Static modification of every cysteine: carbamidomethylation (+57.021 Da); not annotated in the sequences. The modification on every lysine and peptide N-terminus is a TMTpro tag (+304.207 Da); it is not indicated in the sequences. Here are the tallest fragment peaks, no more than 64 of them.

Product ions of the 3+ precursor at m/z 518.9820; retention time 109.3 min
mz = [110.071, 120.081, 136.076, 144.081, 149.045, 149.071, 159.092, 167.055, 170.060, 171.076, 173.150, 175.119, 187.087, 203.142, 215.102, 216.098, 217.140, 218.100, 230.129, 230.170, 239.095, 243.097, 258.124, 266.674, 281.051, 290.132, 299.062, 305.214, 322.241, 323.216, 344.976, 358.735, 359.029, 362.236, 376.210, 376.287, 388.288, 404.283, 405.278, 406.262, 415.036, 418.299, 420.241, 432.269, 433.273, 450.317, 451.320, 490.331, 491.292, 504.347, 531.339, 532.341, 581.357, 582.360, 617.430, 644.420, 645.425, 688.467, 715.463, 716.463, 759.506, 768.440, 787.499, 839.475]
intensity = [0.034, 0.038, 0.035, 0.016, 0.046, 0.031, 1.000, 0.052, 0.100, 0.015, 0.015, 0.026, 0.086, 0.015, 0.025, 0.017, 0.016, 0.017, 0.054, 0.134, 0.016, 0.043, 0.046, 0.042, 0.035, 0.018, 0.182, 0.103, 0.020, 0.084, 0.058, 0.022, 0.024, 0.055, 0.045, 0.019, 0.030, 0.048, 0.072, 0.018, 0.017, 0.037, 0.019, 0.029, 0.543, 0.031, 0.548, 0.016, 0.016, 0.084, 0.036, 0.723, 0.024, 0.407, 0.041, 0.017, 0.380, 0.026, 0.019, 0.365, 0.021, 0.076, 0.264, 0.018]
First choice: QVLAAWMK (99%)
Formula: C60[13C]14H121N13[15N]4O16S; Mass error: -0.5 ppm; Cleavages seen: 7 of 7; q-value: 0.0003; Protein's organism: Homo sapiens; Observed mass: 1553.924 Da; Order not fixed by the main ion series: none
Peak identities:
mz,ion
451.320,y1
582.360,y2
768.440,y3
839.475,y4
420.241,y4(2+)
433.273,b1
532.341,b2
645.425,b3
716.463,b4
787.499,b5
376.210,y3-NH3(2+)
405.278,a1
504.347,a2
617.430,a3
688.467,a4
759.506,a5
230.129,int(AW-CO)
258.124,int(AW)
159.092,imm. W
305.214,whole tag

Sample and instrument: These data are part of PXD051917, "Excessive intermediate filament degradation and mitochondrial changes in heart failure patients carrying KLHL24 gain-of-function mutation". Sample origin: Homo sapiens. Digested with trypsin. Run on Orbitrap Exploris 480, fragmented with HCD.